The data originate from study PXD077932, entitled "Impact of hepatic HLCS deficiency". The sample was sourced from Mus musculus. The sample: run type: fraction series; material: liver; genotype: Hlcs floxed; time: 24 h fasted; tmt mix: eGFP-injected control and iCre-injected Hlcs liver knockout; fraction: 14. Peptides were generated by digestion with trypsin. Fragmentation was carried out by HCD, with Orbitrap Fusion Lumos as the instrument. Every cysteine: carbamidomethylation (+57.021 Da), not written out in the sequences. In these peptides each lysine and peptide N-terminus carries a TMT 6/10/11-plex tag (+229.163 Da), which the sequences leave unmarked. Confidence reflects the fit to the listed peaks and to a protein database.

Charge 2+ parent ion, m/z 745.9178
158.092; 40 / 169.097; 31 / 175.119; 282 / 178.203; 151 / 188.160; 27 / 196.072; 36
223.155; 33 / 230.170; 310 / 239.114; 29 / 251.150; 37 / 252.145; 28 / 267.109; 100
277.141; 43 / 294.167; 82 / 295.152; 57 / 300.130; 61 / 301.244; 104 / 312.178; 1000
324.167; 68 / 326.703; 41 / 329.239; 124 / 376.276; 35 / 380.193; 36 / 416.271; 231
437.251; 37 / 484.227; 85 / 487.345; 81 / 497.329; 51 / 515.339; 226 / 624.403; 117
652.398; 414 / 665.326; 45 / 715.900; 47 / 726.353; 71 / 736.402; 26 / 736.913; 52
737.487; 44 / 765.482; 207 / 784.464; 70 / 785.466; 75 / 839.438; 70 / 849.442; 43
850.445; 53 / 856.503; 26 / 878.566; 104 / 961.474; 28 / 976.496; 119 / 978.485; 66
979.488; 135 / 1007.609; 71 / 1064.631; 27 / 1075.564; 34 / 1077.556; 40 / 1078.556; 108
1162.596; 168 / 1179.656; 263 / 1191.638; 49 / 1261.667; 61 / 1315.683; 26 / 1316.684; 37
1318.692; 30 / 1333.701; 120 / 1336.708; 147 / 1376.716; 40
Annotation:
mz,ion
175.119,y1+ +R
312.178,y2+ +H
484.227,y4+ +GD
726.353,y6+ +IE
839.438,y7+ +I
976.496,y8+ +H
1075.564,y9+ +V
1162.596,y10+ +S
329.239,b1+ +V
416.271,b2+ +S
515.339,b3+ +V
652.398,b4+ +H
765.482,b5+ +I
878.566,b6+ +I
1007.609,b7+ +E
1064.631,b8+ +G
1179.656,b9+ +D
158.092,y1-NH3+
294.167,y2-H2O+
295.152,y2-NH3+
497.329,b3-H2O+
301.244,a1+
487.345,a3+
624.403,a4+
737.487,a5+
736.913,prec-H2O++
223.155,int HI-CO
251.150,int HI
324.167,int SVH
437.251,int SVHI
230.170,cleaved tag
Possible identities:
* VSVHIIEGDHR	secure
Protein match: Fatty acid synthase (Fasn, P19096)
Protein positions: 2465-2475
Stretches of unproven order: none